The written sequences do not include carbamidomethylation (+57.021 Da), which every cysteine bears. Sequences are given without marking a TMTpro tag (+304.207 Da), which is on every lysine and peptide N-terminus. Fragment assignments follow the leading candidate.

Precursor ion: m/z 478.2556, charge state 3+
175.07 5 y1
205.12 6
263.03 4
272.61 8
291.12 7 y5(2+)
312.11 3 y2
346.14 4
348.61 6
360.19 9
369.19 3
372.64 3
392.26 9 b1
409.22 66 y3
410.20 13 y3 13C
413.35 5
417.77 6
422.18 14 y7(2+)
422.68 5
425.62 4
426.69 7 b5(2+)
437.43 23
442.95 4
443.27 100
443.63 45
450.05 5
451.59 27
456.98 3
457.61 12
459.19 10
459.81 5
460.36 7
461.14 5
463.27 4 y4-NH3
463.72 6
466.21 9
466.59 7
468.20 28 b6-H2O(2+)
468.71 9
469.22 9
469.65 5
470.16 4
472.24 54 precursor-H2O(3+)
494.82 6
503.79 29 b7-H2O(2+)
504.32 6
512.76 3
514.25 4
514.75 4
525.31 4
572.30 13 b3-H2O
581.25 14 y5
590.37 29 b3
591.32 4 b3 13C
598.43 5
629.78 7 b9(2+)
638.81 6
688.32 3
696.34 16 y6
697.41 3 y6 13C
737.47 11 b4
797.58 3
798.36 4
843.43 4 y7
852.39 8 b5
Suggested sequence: SPTFDTAPHR, 99%
Mods: only the fixed ones | Order not shown by the fragments: P2-T3, T6-A7

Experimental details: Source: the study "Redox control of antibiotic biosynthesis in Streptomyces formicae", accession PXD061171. Sample source (organism): Streptomyces formicae. Recorded for this sample: material: whole-cell biomass; medium: SFM agar; time: 5 days growth. The sample was digested using trypsin. How were the spectra acquired? On Orbitrap Eclipse, using CID. MS2 resolution: low (0.5 m/z tolerance).